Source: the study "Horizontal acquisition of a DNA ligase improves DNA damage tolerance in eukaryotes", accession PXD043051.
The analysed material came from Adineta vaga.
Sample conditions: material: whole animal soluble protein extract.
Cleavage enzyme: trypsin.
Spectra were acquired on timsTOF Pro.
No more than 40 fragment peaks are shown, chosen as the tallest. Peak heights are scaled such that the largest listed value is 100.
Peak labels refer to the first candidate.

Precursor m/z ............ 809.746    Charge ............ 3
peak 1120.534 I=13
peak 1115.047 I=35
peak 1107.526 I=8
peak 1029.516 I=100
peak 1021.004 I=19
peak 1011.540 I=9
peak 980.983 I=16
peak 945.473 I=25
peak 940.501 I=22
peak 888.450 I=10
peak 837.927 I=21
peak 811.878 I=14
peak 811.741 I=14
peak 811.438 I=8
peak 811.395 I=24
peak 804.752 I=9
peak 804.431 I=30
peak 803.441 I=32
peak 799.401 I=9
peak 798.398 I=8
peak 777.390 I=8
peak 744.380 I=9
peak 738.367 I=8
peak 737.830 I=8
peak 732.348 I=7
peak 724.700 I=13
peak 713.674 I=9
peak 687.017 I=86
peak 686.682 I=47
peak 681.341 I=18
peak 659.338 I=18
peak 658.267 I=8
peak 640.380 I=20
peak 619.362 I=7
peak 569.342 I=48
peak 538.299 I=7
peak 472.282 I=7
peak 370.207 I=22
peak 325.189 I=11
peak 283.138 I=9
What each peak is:
569.34 → y5
640.38 → y6
803.44 → y7
940.50 → y8
1011.54 → y9
619.36 → y11(2+)
837.93 → y14(2+)
888.45 → y15(2+)
945.47 → y16(2+)
980.98 → y17(2+)
1029.52 → y18(2+)
1115.05 → y20(2+)
370.21 → b4
538.30 → b6
1021.00 → y18-NH3(2+)
283.14 → int(NPA)
658.27 → int(PANTNC[Carbamidomethyl])
Peptide candidates:
- VVGNPANTNC[Carbamidomethyl]YILAHYAPSIPR, 99%
Elemental formula: C108H167N31O31S
Calculated mass: 2426.2165 Da
Matched intensity: 51%
Measured neutral mass: 2426.216 Da
Residues whose order the peaks leave open: G3-N4, N9-Y11, P18-R22